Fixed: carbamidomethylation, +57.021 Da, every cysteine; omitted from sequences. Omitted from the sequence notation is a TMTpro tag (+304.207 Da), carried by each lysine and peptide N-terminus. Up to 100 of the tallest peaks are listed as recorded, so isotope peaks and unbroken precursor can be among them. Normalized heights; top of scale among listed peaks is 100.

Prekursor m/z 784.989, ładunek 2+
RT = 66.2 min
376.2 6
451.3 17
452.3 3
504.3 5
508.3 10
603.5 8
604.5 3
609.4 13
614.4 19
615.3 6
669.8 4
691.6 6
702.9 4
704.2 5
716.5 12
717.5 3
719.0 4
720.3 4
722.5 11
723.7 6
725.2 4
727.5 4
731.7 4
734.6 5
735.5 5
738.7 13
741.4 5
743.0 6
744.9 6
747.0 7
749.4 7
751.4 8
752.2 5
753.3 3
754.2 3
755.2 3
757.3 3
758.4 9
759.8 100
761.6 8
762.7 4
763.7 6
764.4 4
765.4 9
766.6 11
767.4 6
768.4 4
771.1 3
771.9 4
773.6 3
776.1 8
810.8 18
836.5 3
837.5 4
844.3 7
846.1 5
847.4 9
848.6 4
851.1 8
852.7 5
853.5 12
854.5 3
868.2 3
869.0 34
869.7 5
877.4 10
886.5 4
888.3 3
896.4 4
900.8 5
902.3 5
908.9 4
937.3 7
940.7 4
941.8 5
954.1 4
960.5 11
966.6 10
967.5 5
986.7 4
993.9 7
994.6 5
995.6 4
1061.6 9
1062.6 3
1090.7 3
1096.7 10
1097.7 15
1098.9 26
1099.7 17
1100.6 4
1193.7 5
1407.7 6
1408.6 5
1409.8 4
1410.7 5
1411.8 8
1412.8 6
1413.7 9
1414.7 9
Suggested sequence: AQVLMLTGK (firm)
Modifications: only the fixed ones; Chemical formula: C58[13C]14H127N13[15N]4O18S; Cleavages seen: 8 of 8; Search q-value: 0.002; Organism: Homo sapiens; Measured neutral mass: 1567.963 Da
Annotated peaks:
- y1+, 451.3
- y3+, 609.4
- y5+, 853.5
- b4+, 716.5
- y4+, 722.5
- b6+, 960.5
- y6+, 966.6
- y2+, 508.3
- b5+, 847.4
- b7+, 1061.6
- prec-H2O++, 776.1
- b3+, 603.5
- y4+ isotope, 723.7
- b1+, 376.2
- b2+, 504.3
- y8+, 1193.7
- y6+ isotope, 967.5
- y5+ isotope, 854.5
- b7+ isotope, 1062.6
- y1+ isotope, 452.3
- b4+ isotope, 717.5
- b3+ isotope, 604.5

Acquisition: The specimen is from Homo sapiens. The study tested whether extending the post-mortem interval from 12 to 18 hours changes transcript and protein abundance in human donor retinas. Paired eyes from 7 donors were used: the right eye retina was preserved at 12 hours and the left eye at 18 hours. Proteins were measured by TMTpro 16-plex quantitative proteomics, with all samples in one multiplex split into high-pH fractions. The protein sample was treated with trypsin for digestion. Peptides were fragmented with CID and the spectra were recorded on Orbitrap Eclipse. Fragments were measured at unit resolution, so match them within 0.5 m/z.